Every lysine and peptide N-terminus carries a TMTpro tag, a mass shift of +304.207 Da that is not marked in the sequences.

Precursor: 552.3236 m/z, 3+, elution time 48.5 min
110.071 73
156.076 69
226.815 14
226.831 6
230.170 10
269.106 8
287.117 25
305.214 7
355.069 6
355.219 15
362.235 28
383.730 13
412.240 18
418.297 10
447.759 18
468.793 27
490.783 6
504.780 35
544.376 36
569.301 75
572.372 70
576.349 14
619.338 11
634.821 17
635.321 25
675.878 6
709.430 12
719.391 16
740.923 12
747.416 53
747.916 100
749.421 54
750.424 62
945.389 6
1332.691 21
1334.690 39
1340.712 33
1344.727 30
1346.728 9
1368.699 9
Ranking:
  LGEDKISER, good
Molecular formula: C59[13C]14H125N15[15N]4O23; Theoretical neutral mass: 1653.9547 Da; Precursor mass error: -3.4 ppm; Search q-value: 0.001; Protein: succinate dehydrogenase (sdhA, Q6MRQ0); Residues: 367-375; Organism: Bdellovibrio bacteriovorus
Interpreted peaks: 468.793 y5 2+ | 719.391 b4 | 576.349 b5 2+ | 740.923 b8 2+ | 619.338 y8 2+ | 418.297 b1 | 305.214 tag ion

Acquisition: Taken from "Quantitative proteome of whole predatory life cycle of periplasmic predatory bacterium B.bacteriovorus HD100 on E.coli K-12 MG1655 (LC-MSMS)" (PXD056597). The sample was prepared from Bdellovibrio bacteriovorus HD100. Sample conditions: strain: HD100 and K-12 MG1655; material: cell pellet; genotype: wild type; medium: Ca/HEPES buffer. Peptides were generated by digestion with trypsin. Data acquired on Orbitrap Fusion Lumos.